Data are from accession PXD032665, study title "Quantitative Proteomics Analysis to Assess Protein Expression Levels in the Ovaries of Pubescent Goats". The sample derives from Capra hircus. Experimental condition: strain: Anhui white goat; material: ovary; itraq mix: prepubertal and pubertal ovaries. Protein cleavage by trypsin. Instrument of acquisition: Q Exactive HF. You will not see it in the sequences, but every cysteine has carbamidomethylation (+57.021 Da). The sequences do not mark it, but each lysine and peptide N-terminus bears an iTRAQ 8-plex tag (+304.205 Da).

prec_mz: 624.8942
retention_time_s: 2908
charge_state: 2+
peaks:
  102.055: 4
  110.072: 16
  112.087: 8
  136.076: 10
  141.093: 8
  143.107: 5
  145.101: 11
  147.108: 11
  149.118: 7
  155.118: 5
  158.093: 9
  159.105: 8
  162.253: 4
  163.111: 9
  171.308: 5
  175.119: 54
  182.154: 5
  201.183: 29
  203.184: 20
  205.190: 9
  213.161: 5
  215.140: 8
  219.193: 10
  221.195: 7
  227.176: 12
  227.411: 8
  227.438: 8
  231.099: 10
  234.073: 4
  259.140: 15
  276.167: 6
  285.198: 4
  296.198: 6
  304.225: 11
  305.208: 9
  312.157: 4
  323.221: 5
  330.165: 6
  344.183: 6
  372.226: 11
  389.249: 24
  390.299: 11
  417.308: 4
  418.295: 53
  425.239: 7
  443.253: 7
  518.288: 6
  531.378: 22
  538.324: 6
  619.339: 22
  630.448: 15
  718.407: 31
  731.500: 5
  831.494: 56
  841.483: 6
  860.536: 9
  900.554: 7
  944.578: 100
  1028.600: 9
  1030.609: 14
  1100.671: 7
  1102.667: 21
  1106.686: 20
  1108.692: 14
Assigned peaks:
mz,ion
831.494,y7
175.119,y1
418.295,b1
718.407,y6
389.249,y3
531.378,b2
619.339,y5
259.140,y2-NH3
630.448,b3
390.299,a1
372.226,y3-NH3
231.099,internal TE
860.536,b5
158.093,y1-NH3
112.087,immonium R-NH3
215.140,internal LT
330.165,internal VTE
518.288,y4
344.183,internal TEL
276.167,y2
731.500,b4
213.161,internal LV
312.157,internal VTE-H2O
102.055,immonium E
Best match: LLVTELTR (prob. 99%)
Chemical formula: C49[13C]7H101N14[15N]O16; Calculated monoisotopic mass: 1247.7756 Da; Precursor mass error: -1.4 ppm; Share of listed intensity explained: 46%; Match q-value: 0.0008; Precursor neutral mass: 1247.774 Da; Stretches of unproven order: none